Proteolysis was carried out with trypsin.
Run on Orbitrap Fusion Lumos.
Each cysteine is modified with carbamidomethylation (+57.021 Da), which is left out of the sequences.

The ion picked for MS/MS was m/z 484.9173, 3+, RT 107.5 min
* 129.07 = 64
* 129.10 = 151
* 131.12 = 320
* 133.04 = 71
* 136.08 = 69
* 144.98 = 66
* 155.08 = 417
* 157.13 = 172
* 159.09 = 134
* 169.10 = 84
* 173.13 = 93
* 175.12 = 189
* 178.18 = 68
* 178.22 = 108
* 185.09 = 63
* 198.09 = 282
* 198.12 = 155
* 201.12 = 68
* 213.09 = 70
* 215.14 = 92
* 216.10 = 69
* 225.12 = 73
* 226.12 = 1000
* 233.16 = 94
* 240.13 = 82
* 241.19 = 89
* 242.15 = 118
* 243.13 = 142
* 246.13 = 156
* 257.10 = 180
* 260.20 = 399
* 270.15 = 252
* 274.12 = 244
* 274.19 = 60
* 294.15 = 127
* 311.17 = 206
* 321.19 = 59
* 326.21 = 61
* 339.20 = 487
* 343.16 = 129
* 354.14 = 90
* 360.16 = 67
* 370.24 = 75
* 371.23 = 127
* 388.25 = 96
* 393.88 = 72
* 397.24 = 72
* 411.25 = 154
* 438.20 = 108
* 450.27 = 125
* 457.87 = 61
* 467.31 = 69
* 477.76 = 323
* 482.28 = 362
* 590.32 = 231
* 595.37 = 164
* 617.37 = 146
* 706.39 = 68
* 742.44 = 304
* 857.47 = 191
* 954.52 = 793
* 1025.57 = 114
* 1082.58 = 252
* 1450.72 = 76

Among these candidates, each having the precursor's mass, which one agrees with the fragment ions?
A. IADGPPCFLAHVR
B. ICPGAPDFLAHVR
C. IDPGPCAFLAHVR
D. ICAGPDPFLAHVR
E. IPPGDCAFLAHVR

It is B, ICPGAPDFLAHVR. Tally of matched b and y ions: 6 for A, 12 for B, 6 for C, 10 for D and 6 for E.

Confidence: 0.99
Ions assigned:
133.04 imm C(cam)
175.12 y1
226.12 internal-PGA
246.13 a2
274.12 b2
274.19 y2
360.16 internal-PDF
393.88 y11³⁺
411.25 y3
438.20 internal-PGAPD
477.76 y8²⁺
482.28 y4
590.32 y11²⁺
595.37 y5
742.44 y6
857.47 y7
954.52 y8
1082.58 y10